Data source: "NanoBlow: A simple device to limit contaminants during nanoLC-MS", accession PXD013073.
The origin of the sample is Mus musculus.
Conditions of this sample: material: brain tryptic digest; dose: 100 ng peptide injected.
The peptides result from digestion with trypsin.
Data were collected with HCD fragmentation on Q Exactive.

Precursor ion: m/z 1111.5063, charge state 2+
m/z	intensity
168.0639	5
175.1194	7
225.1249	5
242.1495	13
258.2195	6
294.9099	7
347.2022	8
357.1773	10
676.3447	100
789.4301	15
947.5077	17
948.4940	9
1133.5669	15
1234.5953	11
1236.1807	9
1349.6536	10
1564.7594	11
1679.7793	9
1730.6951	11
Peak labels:
mz,ion
175.1194,y1
225.1249,b2-NH3
242.1495,b2
347.2022,y3
357.1773,b3
676.3447,y6
789.4301,y7
947.5077,y9
1133.5669,y11
1234.5953,y12
1679.7793,y16
Putative peptide: LQDDADTDNTGESALPTMTAR 99%
Modified residues: none
Chemical formula: C88H144N26O39S
Monoisotopic mass: 2220.9805 Da
Stretches of unproven order: L1-Q2, D4-A5, D6-N9, G11-E12, S13-A14, P16-M18, T19-A20